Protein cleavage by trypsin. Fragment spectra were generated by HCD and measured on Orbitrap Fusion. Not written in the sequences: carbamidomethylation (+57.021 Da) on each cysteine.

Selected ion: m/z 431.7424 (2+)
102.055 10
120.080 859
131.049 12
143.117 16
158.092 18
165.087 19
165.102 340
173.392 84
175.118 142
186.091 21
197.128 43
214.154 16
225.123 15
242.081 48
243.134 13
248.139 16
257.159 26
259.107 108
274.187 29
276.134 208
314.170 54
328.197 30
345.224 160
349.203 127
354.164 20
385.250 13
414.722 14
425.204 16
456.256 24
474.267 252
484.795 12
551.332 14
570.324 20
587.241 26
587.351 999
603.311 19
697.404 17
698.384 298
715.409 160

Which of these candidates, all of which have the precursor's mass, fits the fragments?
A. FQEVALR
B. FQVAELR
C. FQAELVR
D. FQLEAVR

Choose D, FQLEAVR. How many b and y ions match? 4 for A, 4 for B, 5 for C and 7 for D.

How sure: near certain, 99%
Matched peaks: 587.351: y5 | 120.080: F immonium | 698.384: y6-NH3 | 474.267: y4 | 276.134: b2 | 345.224: y3 | 715.409: y6 | 175.118: y1 | 349.203: y6-H2O++ | 259.107: b2-NH3 | 314.170: internal LEA | 328.197: y3-NH3 | 274.187: y2 | 257.159: y2-NH3 | 456.256: y4-H2O | 570.324: y5-NH3 | 158.092: y1-NH3 | 697.404: y6-H2O | 248.139: a2 | 225.123: internal LE-H2O | 243.134: internal LE | 102.055: E immonium